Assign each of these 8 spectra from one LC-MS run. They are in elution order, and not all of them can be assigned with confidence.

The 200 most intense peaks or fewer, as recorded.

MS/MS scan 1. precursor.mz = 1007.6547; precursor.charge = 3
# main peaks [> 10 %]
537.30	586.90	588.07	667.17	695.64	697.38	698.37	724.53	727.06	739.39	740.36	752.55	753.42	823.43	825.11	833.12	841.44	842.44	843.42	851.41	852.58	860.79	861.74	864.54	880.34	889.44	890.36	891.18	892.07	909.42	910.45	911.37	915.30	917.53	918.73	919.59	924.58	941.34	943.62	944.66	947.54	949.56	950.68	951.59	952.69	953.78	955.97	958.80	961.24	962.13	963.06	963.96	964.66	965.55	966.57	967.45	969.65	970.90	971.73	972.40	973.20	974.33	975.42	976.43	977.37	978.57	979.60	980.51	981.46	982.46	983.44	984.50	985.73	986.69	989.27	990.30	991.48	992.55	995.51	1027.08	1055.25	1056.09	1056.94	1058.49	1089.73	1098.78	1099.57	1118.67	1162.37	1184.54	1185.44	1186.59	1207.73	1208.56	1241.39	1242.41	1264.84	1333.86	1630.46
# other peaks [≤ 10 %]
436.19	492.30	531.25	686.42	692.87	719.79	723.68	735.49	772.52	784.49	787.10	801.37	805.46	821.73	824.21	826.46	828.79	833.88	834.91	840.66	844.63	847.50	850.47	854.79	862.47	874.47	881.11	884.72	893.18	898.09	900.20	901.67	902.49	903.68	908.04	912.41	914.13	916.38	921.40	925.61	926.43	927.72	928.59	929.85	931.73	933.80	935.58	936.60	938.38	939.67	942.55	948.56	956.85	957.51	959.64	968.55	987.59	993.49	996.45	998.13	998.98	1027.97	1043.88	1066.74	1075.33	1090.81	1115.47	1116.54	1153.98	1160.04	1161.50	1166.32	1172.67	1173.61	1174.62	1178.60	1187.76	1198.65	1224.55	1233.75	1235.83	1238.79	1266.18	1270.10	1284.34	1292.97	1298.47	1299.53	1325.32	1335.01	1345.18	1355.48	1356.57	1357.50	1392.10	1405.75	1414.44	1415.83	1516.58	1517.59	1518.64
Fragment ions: 436.19 -> y3+, 492.30 -> b5+, 531.25 -> b6-H2O+, 537.30 -> y4+, 697.38 -> y5+, 698.37 -> y5+ M+1, 752.55 -> y15++, 784.49 -> y6+, 787.10 -> b18++, 841.44 -> y7+, 842.44 -> y7+ M+1, 860.79 -> y17++, 889.44 -> y18++, 910.45 -> b10+, 917.53 -> y19++, 967.45 -> b11+, 968.55 -> b11+ M+1, 998.13 -> y20++, 1055.25 -> y22++, 1058.49 -> y9+, 1098.78 -> y23++, 1115.47 -> y10+, 1161.50 -> b27++, 1172.67 -> y11+, 1178.60 -> y24++, 1184.54 -> b13+, 1185.44 -> b13+ M+1, 1235.83 -> y26++, 1241.39 -> b14+ or b28++, 1298.47 -> b15+, 1355.48 -> b16+, 1356.57 -> b16+ M+1
ID: C[+57.0215]GGGC[+57.0215]GGGC[+57.0215]SGGC[+57.0215]GGGC[+57.0215]GGGC[+57.0215]GGGC[+57.0215]GSC[+57.0215]TTC[+57.0215]R isolated at M+3 0.90
PTMs: carbamidomethylation on C1, carbamidomethylation on C5, carbamidomethylation on C9, carbamidomethylation on C13, carbamidomethylation on C17, carbamidomethylation on C21, carbamidomethylation on C25, carbamidomethylation on C28 and carbamidomethylation on C31
Order not shown by the fragments: C1-C5, G19-C21, G24-C25, T30-R32

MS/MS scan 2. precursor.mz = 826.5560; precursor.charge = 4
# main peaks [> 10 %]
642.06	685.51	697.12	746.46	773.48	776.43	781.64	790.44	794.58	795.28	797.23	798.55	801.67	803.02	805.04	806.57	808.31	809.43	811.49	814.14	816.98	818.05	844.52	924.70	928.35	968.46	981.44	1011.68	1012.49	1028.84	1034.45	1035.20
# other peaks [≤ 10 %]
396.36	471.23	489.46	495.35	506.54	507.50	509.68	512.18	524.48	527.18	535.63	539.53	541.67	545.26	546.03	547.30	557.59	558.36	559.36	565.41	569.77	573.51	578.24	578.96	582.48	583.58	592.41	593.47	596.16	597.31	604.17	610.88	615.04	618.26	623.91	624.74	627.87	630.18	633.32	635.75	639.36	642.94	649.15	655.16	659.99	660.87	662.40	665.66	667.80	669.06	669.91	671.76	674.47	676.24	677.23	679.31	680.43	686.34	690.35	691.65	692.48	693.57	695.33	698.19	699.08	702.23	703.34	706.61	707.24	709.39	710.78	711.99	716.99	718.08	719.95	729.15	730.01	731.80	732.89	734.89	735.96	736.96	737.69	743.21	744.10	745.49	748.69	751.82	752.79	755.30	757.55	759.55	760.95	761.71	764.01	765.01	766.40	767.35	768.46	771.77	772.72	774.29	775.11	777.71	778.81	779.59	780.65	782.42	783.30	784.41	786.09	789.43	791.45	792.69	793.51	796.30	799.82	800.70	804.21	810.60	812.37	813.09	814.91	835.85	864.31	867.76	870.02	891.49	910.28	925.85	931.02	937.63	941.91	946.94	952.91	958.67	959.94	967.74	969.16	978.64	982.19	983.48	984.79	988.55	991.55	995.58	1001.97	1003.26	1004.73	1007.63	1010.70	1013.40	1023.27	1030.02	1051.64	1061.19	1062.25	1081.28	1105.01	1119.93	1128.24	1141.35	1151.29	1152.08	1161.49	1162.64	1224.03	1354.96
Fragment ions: 642.06 -> b10++, 679.31 -> b5+, 685.51 -> b11++, 697.12 -> y5+, 698.19 -> y5+ M+1, 729.15 -> b12++, 773.48 -> b18+++, 776.43 -> b6+, 799.82 -> b13-H2O++, 844.52 -> y12++, 924.70 -> y13++, 967.74 -> y14++, 1011.68 -> y15++, 1034.45 -> y23+++, 1141.35 -> y17++
ID: TTC[+57.0215]C[+57.0215]RPSC[+57.0215]C[+57.0215]VSSC[+57.0215]C[+57.0215]RPQC[+57.0215]C[+57.0215]Q[+0.9840]TTC[+57.0215]C[+57.0215]R 0.35; or TTC[+57.0215]C[+57.0215]RPSC[+57.0215]C[+57.0215]VSSC[+57.0215]C[+57.0215]RPQ[+0.9840]C[+57.0215]C[+57.0215]QTTC[+57.0215]C[+57.0215]R 0.25; or TTC[+57.0215]C[+57.0215]RPSC[+57.0215]C[+57.0215]VSSC[+57.0215]C[+57.0215]R[+0.9840]PQC[+57.0215]C[+57.0215]QTTC[+57.0215]C[+57.0215]R 0.20; or TTC[+57.0215]C[+57.0215]RPSC[+57.0215]C[+57.0215]VSSC[+57.0215]C[+57.0215]RPQC[+57.0215]C[+57.0215]QTTC[+57.0215]C[+57.0215]R isolated at M+1 0.05

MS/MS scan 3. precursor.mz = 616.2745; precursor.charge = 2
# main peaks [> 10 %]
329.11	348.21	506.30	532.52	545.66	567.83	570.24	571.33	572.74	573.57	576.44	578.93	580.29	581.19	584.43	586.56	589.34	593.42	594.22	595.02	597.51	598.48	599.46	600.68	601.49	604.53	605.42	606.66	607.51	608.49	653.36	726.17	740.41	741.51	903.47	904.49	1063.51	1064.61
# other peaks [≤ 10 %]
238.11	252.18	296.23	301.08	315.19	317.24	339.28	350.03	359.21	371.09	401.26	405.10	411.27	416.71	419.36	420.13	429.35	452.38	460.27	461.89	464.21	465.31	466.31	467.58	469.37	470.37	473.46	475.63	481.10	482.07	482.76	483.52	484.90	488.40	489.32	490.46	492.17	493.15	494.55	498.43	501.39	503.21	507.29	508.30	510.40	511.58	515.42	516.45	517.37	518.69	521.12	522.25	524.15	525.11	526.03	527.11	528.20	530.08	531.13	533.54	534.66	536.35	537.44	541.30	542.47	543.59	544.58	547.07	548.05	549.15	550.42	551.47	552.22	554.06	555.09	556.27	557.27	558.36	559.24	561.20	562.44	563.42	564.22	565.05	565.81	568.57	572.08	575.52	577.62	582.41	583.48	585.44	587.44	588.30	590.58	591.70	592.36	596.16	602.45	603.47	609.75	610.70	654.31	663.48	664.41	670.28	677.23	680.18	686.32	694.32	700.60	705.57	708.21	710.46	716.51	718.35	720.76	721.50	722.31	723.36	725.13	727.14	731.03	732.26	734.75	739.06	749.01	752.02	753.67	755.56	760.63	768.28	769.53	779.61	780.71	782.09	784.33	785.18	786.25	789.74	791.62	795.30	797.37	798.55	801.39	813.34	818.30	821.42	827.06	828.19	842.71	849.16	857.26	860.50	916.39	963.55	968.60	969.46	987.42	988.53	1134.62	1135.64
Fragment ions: 329.11 -> b3+, 419.36 -> y4+, 464.21 -> a4+, 492.17 -> b4+, 506.30 -> y5+, 507.29 -> y5+ M+1, 532.52 -> y9++, 567.83 -> y10++, 607.51 -> precursor-H2O++, 653.36 -> y6+, 654.31 -> y6+ M+1, 740.41 -> y7+, 741.51 -> y7+ M+1, 813.34 -> b7+, 903.47 -> y8+, 904.49 -> y8+ M+1, 1063.51 -> y9+, 1064.61 -> y9+ M+1
ID: PAC[+57.0215]YSFSSGQK 0.99
PTMs: carbamidomethylation on C3
Error: +0.4 ppm
Order not shown by the fragments: S8-K11

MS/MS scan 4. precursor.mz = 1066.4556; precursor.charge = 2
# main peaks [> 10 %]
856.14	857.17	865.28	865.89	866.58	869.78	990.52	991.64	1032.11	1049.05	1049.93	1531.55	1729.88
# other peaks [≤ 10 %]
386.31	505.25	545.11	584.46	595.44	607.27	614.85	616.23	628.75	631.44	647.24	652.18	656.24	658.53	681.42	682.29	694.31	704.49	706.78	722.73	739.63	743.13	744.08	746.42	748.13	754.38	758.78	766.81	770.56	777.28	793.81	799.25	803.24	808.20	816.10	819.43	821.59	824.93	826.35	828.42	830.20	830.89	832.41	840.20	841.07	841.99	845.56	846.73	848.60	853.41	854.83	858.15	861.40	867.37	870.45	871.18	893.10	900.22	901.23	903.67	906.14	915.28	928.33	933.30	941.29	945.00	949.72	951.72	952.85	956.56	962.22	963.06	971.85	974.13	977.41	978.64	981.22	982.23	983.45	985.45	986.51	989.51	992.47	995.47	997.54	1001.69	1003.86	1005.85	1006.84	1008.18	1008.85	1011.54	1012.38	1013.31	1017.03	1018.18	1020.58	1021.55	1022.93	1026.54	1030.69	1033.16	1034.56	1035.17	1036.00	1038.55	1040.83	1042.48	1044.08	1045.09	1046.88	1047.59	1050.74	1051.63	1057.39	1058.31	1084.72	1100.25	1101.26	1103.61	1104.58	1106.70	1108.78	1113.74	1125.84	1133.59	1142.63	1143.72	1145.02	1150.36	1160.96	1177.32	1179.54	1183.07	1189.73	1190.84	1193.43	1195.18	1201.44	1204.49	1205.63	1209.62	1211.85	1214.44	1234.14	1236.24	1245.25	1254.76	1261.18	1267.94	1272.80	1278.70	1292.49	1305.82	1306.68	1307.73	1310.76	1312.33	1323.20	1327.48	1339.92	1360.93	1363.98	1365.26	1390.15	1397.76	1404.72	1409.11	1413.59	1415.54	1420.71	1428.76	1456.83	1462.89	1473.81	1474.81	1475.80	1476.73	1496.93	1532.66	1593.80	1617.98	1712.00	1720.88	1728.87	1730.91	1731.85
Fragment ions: 386.31 -> b4-H2O+, 584.46 -> b6-H2O+, 856.14 -> y16-H2O++, 865.28 -> y16++, 990.52 -> y8+, 1142.63 -> b12+, 1143.72 -> b12+ M+1, 1204.49 -> y10+, 1473.81 -> y13+, 1474.81 -> y13+ M+1, 1728.87 -> y16+
ID: GC[+57.0215]SVPTGPATTIC[+57.0215]SSDKSC[+47.9847]R 0.25

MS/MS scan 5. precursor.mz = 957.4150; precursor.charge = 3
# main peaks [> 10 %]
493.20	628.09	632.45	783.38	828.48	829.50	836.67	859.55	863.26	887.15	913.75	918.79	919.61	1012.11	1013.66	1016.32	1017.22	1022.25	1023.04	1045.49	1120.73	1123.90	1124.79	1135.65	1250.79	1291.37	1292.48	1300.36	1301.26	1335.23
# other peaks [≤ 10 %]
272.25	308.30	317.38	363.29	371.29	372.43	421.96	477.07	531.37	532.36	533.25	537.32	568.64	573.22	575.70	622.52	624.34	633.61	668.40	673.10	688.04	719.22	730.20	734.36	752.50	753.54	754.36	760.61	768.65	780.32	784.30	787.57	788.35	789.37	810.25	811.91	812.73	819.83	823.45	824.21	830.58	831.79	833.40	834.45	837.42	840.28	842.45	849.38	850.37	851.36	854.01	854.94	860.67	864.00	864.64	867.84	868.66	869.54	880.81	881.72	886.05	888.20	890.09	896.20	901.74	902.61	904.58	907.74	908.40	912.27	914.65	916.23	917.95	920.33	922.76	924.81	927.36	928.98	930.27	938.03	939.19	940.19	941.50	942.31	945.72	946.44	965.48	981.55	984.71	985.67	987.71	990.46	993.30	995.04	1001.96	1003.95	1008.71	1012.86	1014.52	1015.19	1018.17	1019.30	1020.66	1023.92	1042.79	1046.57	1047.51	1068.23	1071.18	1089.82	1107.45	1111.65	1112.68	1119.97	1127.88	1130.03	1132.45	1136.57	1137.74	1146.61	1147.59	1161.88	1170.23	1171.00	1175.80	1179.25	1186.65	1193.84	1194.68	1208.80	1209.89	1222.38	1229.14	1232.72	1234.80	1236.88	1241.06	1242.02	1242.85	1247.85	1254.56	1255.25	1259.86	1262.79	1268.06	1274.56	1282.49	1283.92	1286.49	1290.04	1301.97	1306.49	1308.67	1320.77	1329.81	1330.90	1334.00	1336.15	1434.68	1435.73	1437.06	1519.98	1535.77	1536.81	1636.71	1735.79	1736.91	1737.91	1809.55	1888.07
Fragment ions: 272.25 -> y2+, 371.29 -> y3+, 493.20 -> y8++, 531.37 -> y4+, 532.36 -> y4+ M+1, 632.45 -> y5+, 633.61 -> y5+ M+1, 719.22 -> y12++, 783.38 -> y13++, 828.48 -> y7+, 829.50 -> y7+ M+1, 849.38 -> b6+, 859.55 -> b14-H2O++, 863.26 -> y14++, 887.15 -> y21+++, 913.75 -> y15++, 946.44 -> b7+, 984.71 -> y8+, 985.67 -> y8+ M+1, 1022.25 -> b16++, 1045.49 -> b8+, 1046.57 -> b8+ M+1, 1135.65 -> y9+, 1136.57 -> y9+ M+1, 1146.61 -> b9+, 1250.79 -> b20++, 1291.37 -> b21-H2O++, 1300.36 -> b21++, 1306.49 -> b10+, 1434.68 -> b11+, 1435.73 -> b11+ M+1, 1636.71 -> b13+, 1735.79 -> b14+
ID: DPC[+57.0215]C[+57.0215]C[+57.0215]RPVTC[+57.0215]QTTVC[+47.9847]RPVTC[+57.0215]VPR 0.85
PTMs: carbamidomethylation on C3, carbamidomethylation on C4, carbamidomethylation on C5, carbamidomethylation on C10, trioxidation on C15 and carbamidomethylation on C20
Error: +0.4 ppm
Order not shown by the fragments: D1-P2, C3-R6, P17-V18, P22-R23

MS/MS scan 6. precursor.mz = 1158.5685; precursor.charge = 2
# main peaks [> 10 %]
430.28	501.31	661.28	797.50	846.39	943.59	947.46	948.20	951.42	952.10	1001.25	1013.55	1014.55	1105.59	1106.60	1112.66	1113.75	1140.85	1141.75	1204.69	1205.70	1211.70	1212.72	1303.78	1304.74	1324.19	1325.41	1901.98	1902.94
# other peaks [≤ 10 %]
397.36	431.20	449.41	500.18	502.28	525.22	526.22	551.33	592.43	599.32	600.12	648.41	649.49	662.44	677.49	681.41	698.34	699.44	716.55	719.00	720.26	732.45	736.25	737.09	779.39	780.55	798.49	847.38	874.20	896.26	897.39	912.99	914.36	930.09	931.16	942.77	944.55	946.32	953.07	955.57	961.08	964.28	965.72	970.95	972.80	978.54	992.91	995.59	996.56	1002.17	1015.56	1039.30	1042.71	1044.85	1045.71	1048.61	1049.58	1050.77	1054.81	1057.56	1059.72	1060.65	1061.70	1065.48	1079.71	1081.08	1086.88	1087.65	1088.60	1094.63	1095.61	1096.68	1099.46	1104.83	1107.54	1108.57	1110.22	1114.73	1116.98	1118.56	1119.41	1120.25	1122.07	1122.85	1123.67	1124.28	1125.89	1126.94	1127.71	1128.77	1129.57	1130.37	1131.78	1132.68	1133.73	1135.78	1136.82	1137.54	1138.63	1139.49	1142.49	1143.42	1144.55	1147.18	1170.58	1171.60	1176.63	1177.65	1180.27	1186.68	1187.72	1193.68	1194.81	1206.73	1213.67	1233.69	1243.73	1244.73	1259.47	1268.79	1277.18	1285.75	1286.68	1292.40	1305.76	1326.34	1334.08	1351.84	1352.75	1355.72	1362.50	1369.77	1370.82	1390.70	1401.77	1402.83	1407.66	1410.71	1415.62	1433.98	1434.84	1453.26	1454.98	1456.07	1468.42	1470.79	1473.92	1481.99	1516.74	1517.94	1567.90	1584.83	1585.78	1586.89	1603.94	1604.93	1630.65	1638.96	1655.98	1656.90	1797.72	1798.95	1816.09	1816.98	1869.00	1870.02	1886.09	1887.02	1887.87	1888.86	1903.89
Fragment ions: 397.36 -> b4-H2O+, 430.28 -> y4+, 431.20 -> y4+ M+1, 501.31 -> y5+, 502.28 -> y5+ M+1, 599.32 -> b6+, 661.28 -> y6+, 662.44 -> y6+ M+1, 732.45 -> y7+, 846.39 -> y8+, 847.38 -> y8+ M+1, 947.46 -> y9+, 951.42 -> y19++, 995.59 -> b10-H2O+, 996.56 -> b10-NH3+, 1001.25 -> y20++, 1013.55 -> b10+, 1014.55 -> b10+ M+1, 1048.61 -> y10+, 1049.58 -> y10+ M+1, 1087.65 -> y11-H2O+, 1094.63 -> b11-H2O+, 1105.59 -> y11+, 1106.60 -> y11+ M+1, 1112.66 -> b11+, 1113.75 -> b11+ M+1, 1186.68 -> y12-H2O+, 1193.68 -> b12-H2O+, 1204.69 -> y12+, 1205.70 -> y12+ M+1, 1211.70 -> b12+, 1212.72 -> b12+ M+1, 1268.79 -> b13+, 1285.75 -> y13-H2O+, 1303.78 -> y13+, 1304.74 -> y13+ M+1, 1351.84 -> b14-H2O+, 1369.77 -> b14+, 1370.82 -> b14+ M+1, 1402.83 -> y14+, 1470.79 -> b15+, 1516.74 -> y15+, 1584.83 -> b16+, 1603.94 -> y16+, 1604.93 -> y16+ M+1, 1869.00 -> b19-H2O+, 1870.02 -> b19-NH3+, 1887.02 -> b19+, 1887.87 -> b19+ M+1, 1901.98 -> y19+, 1902.94 -> y19+ M+1
ID: [+42.0106]-VSSVPSNSNVVVGTTNAC[+57.0215]APSAR 0.65

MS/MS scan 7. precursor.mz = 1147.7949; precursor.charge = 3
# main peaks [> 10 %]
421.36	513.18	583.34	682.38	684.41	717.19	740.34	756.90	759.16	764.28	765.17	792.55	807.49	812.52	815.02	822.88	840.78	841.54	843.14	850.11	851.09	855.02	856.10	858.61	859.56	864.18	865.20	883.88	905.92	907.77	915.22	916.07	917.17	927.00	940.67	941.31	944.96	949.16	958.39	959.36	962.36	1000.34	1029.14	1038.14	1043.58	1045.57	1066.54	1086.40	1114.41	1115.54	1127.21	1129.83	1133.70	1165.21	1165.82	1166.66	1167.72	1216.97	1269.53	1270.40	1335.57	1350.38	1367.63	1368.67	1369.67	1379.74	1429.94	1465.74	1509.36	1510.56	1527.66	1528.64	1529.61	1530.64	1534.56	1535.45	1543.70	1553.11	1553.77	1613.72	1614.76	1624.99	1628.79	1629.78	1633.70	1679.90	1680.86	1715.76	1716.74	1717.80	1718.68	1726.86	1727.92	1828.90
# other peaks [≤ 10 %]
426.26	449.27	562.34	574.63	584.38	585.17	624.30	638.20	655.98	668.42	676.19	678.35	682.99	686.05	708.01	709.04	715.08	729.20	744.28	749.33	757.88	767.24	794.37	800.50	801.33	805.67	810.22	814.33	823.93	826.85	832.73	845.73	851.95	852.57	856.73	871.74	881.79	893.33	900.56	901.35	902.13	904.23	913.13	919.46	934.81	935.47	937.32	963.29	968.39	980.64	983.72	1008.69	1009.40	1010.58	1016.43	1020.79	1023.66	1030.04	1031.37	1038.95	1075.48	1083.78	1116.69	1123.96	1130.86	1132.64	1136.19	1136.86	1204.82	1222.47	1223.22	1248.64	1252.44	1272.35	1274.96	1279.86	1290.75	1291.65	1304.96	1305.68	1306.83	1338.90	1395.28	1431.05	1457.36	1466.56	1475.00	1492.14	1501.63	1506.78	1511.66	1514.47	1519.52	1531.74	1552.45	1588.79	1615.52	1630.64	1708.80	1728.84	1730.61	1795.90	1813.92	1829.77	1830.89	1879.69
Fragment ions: 426.26 -> y3+, 513.18 -> y4+, 583.34 -> b9++, 668.42 -> b6-H2O+, 682.38 -> b11++, 744.28 -> y6+, 807.49 -> b13++, 815.02 -> y13++, 855.02 -> b14-H2O++, 858.61 -> y14++, 864.18 -> b14++, 904.23 -> y7+, 915.22 -> y15++, 949.16 -> b16-H2O++, 1009.40 -> b8+, 1038.14 -> b17++, 1114.41 -> y9+, 1115.54 -> y9+ M+1, 1367.63 -> y11+, 1368.67 -> y11+ M+1, 1429.94 -> b23++, 1527.66 -> y12+, 1528.64 -> y12+ M+1, 1552.45 -> b26++, 1613.72 -> b13+, 1614.76 -> b13+ M+1, 1708.80 -> b14-H2O+, 1715.76 -> y14+, 1716.74 -> y14+ M+1, 1726.86 -> b14+, 1727.92 -> b14+ M+1, 1813.92 -> b15+, 1828.90 -> y15+, 1829.77 -> y15+ M+1
ID: VSC[+57.0215]HTTC[+57.0215]YRPTC[+47.9847]VISTC[+57.0215]PRPLC[+57.0215]C[+57.0215]ASSC[+57.0215]C[+57.0215] 0.40

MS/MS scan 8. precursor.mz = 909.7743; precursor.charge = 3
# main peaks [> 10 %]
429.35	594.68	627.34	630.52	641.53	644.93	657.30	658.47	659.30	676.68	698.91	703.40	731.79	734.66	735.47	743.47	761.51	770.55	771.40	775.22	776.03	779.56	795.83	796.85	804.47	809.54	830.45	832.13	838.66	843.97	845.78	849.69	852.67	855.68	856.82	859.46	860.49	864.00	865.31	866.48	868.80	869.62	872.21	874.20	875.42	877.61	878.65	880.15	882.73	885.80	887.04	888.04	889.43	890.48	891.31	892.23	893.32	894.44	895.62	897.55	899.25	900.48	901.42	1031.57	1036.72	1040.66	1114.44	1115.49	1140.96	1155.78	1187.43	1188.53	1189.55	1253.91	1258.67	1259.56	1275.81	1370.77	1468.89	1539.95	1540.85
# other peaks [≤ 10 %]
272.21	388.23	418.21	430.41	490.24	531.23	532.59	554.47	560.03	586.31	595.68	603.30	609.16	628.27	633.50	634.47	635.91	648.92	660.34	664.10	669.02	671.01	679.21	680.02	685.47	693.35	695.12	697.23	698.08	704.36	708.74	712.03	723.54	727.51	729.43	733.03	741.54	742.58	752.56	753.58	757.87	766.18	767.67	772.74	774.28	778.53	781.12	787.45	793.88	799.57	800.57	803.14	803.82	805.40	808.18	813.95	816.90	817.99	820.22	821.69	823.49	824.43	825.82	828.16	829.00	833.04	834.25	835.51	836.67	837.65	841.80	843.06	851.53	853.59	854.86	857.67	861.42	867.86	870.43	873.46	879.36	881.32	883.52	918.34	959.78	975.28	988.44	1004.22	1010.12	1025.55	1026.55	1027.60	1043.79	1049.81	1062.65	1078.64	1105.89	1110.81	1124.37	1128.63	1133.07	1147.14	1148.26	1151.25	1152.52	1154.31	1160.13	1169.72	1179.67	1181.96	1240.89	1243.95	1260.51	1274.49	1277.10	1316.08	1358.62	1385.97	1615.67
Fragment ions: 272.21 -> y2+, 635.91 -> b14++, 658.47 -> y5+, 659.30 -> y5+ M+1, 676.68 -> b15-H2O++, 680.02 -> y12++, 685.47 -> b15++, 729.43 -> y6+, 770.55 -> b17++, 880.15 -> y16++, 889.43 -> y7+, 890.48 -> y7+ M+1, 1169.72 -> b13+, 1188.53 -> y10+, 1189.55 -> y10+ M+1, 1259.56 -> y11+, 1260.51 -> y11+ M+1, 1277.10 -> b26++, 1358.62 -> y12+, 1468.89 -> b16+, 1539.95 -> b17+, 1540.85 -> b17+ M+1
ID: QITSGPSAIGGSITVVAPDSC[+57.0215]APC[+57.0215]Q[+0.9840]PR 0.80

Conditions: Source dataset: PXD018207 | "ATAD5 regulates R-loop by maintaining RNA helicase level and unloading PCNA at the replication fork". Sample source (organism): Homo sapiens. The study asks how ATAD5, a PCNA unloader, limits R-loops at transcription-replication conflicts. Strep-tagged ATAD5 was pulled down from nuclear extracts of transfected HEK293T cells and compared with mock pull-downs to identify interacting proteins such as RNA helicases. Sample details: strain: HEK293T; material: nuclear extract; extract: Strep-Tactin pull-down. Enzyme used for proteolysis: trypsin. How were the spectra acquired? On Orbitrap Fusion Lumos, using CID. Fragment masses are of low resolution, good to about 0.5 m/z.